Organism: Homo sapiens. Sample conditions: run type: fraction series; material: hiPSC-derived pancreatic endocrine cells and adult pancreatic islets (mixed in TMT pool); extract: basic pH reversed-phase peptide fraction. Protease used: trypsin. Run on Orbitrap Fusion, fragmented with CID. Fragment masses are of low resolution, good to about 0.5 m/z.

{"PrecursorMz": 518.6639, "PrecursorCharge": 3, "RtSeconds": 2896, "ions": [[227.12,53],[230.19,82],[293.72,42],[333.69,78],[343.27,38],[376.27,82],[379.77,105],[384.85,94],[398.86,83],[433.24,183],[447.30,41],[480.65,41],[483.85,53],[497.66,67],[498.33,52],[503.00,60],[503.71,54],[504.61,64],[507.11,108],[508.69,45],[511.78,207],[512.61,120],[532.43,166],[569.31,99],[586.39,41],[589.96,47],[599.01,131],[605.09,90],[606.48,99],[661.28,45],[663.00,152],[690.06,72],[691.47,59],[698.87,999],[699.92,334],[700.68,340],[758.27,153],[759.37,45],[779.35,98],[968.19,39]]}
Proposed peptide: [TMT6plex]-ISRPLPEVGK[TMT6plex] (high)
Modifications: a TMT 6/10/11-plex tag on the N-terminus and a TMT 6/10/11-plex tag on K10 | Molecular formula: C65[13C]8H126N16[15N]2O18 | Monoisotopic mass: 1552.9707 Da | Precursor mass error: -0.5 ppm | Intensity explained: 31% | Bonds covered: 7 of 9 | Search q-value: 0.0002 | From protein: Beta-1,4-galactosyltransferase 4 (B4GALT4, O60513) | Neutral mass: 1552.970 Da | Residues whose order the peaks leave open: S2-R3, P4-L5
Fragment ions: 293.72 (b3(2+)), 343.27 (b1), 376.27 (y1), 379.77 (y5(2+)), 398.86 (b5(2+)), 433.24 (y2), 447.30 (b6(2+)), 511.78 (b7(2+)), 532.43 (y3), 569.31 (b3-NH3), 586.39 (b3), 589.96 (b9(2+)), 606.48 (y9(2+)), 661.28 (y4), 758.27 (y5), 759.37 (y5 isotope)